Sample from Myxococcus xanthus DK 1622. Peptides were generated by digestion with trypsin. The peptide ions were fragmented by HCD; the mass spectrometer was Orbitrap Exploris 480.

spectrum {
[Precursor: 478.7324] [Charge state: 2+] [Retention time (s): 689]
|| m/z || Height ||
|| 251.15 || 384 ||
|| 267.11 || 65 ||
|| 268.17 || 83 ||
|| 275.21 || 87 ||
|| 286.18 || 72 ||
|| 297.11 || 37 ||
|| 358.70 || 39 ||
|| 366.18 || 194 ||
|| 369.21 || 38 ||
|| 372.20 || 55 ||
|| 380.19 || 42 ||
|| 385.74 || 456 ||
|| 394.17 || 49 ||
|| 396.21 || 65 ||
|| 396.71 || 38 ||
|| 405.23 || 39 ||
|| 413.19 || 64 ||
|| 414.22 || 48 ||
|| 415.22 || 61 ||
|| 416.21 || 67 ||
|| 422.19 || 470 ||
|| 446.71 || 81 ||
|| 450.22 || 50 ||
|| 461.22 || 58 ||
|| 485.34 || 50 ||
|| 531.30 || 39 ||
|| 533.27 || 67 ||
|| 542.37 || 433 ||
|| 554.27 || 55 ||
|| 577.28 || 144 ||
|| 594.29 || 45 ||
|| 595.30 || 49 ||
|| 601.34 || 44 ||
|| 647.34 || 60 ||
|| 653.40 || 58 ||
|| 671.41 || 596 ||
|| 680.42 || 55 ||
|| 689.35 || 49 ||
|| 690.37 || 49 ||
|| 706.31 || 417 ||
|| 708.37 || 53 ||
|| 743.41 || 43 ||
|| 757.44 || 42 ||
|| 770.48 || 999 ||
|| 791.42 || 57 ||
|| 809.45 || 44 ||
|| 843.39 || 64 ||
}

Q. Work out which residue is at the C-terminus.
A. R, that is, arginine.

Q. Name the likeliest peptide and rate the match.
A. LHETWDR [fairly confident]

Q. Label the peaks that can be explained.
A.
577.28  y4
706.31  y5
422.19  y6^2+
251.15  b2
380.19  b3
413.19  y6-18^2+
Another precursor seems to contribute: SVVEGPLKK/2 at m/z 478.79, with y2 275.21, b3 286.18, y4 485.34, y5 542.37, y6 671.41, y7 770.48